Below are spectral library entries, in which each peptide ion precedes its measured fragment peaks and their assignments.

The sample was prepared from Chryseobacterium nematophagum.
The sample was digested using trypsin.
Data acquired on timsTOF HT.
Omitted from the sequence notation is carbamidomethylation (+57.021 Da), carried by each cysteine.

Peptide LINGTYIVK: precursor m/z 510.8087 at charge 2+
255.1077=2
304.1308=2
359.2653=4 = y3
391.1562=1
401.1439=1
407.2319=1
418.1729=9
419.1563=3
435.2235=2 = int(GTYI)
436.1842=7 = int(NGTY)
504.2436=3
514.2297=2
521.2726=4
522.3281=5 = y4
531.2549=2
532.2416=6
549.2684=8
603.3141=1
620.3420=1
623.3780=3 = y5
630.3259=3
631.3134=1
644.3444=1 = b6-18
645.3253=1 = b6-17
648.3358=2
662.3514=1 = b6
680.3985=19 = y6
759.4071=2
776.4305=2 = y7-18
777.4152=10 = y7-17
794.4419=100 = y7
805.4092=4
890.4975=2 = y8-17
907.5254=17 = y8
918.4930=1
Assignment confidence: 99%